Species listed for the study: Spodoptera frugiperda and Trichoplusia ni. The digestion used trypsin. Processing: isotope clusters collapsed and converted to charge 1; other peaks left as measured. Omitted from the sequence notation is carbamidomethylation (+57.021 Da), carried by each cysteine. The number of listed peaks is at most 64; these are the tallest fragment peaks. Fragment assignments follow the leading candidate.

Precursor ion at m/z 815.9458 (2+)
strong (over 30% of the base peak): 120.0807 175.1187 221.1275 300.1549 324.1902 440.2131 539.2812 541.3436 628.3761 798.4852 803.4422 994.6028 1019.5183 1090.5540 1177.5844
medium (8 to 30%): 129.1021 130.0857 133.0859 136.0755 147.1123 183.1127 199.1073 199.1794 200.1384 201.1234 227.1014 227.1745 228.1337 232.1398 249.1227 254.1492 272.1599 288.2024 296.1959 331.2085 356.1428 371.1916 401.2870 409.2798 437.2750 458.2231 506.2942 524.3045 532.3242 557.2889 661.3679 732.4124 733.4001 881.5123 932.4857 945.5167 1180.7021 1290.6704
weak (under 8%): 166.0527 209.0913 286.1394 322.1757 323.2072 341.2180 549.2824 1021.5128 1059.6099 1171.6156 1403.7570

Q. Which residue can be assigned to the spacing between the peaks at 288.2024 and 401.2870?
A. Taking the difference yields 113.0846, in agreement with leucine or isoleucine (L/I), residue mass 113.0841.

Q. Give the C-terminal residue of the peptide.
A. Arginine (R).

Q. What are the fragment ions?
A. 175.1187: y1 +R, 288.2024: y2 +L, 401.2870: y3 +I, 532.3242: y4 +M, 661.3679: y5 +E, 732.4124: y6 +A, 803.4422: y7 +A, 932.4857: y8 +E, 1019.5183: y9 +S, 1090.5540: y10 +A, 1177.5844: y11 +S, 1290.6704: y12 +L, 1403.7570: y13 +L, 228.1337: b2 +QV, 341.2180: b3 +L, 323.2072: b3-H2O, 324.1902: b3-NH3, 437.2750: b4-NH3, 524.3045: b5-NH3, 200.1384: a2, 183.1127: internal LS-H2O, 199.1794: internal LL-CO, 201.1234: internal LS, 227.1745: internal LL, 254.1492: internal LSA-H2O, 272.1599: internal LSA

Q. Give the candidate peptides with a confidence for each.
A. QVLLSASEAAEMILR
Estimated probability: 99%

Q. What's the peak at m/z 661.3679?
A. m/z 661.3679 is labelled y5, which refers to the last 5 residues (EMILR), charge 1+.